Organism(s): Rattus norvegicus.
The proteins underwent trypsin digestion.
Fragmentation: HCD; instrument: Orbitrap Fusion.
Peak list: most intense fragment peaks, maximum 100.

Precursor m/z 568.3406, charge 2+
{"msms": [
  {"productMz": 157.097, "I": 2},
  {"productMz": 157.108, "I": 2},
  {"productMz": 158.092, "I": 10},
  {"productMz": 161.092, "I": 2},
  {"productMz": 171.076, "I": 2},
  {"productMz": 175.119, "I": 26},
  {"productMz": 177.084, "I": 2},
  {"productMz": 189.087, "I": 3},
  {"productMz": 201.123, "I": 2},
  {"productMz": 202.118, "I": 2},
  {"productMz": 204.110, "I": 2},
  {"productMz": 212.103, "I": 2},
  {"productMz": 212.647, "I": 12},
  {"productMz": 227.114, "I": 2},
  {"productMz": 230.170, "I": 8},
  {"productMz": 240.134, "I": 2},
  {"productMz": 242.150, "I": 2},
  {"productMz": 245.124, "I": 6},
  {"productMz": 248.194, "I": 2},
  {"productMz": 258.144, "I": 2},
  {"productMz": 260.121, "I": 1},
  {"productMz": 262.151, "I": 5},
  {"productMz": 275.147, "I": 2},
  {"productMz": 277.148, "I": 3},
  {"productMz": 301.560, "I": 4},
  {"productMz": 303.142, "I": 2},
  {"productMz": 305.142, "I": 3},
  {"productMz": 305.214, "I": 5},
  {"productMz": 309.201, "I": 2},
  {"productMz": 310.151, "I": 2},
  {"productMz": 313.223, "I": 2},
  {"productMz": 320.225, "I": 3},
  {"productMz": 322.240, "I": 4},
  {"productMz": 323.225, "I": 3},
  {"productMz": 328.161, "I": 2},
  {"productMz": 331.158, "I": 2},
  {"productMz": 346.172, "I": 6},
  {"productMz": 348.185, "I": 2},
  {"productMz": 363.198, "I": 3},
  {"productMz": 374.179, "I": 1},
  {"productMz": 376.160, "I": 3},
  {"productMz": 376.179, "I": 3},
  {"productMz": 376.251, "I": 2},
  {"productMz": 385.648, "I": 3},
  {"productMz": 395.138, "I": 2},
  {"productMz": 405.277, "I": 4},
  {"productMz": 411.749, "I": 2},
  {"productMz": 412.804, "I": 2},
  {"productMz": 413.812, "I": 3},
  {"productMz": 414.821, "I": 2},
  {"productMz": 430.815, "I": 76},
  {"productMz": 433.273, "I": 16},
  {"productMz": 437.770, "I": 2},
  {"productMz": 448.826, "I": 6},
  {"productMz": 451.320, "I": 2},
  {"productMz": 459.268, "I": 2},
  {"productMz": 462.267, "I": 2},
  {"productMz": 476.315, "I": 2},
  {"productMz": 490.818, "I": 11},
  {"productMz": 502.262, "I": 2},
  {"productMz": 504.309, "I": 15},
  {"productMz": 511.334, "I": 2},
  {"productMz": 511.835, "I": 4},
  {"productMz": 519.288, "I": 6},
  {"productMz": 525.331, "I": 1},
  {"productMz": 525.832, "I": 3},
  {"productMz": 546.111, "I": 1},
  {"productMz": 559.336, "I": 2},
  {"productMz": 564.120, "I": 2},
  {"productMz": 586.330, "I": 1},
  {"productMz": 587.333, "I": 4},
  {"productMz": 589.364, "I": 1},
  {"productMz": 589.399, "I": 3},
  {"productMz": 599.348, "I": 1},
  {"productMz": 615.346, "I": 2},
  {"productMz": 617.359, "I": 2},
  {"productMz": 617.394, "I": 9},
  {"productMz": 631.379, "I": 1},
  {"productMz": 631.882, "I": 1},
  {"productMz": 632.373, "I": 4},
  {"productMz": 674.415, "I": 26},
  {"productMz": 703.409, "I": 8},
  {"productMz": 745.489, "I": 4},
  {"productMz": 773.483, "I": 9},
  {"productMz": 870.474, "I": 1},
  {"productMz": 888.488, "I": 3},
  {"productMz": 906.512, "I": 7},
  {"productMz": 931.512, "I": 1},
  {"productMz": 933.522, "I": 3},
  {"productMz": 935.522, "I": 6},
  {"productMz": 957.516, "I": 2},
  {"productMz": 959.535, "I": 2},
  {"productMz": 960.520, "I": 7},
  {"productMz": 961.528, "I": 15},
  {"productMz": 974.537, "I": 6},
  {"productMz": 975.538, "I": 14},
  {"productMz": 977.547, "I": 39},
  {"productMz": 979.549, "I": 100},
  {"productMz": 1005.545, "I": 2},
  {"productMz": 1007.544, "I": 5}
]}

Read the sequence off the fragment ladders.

At charge 2+, a precursor m/z of 568.3406 gives a neutral mass of 1134.667 Da.

Start at 19.018 (water plus a proton) and follow the y series from the C-terminus:
y1 175.119: +156.101 = R
y2 262.151: +87.032 = S
y3 363.198: +101.047 = T
y4 462.267: +99.069 = V
y5 519.288: +57.021 = G
y6 632.373: +113.085 = L/I
y7 703.409: +71.036 = A
How far from the last y ion to MH+? 432.26 = Q with the terminal +304.21

b ladder, read from the N-terminal end, beginning with a proton (1.007):
b1 433.273: +432.266 = Q with the terminal +304.21
b2 504.309: +71.036 = A
b3 617.394: +113.085 = L/I
b4 674.415: +57.021 = G
b5 773.483: +99.068 = V
Difference between MH+ less water and the last b ion: 344.18 = a stretch of undetermined residues

Sequence matched: (+304.21)-QALGVTSR (theoretical mass 1134.668 Da). Telling L from I takes more than these masses.

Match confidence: 99%
Peak labels:
157.108: y1-H2O
158.092: y1-NH3
175.119: y1
240.134: GVT-H2O internal
242.150: ALG internal
245.124: y2-NH3
258.144: GVT internal
262.151: y2
305.214: cleaved tag
346.172: y3-NH3
363.198: y3
405.277: a1
433.273: b1
462.267: y4
476.315: a2
502.262: y5-NH3
504.309: b2
519.288: y5
559.336: prec-H2O++
589.399: a3
615.346: y6-NH3
617.394: b3
632.373: y6
674.415: b4
703.409: y7
745.489: a5
773.483: b5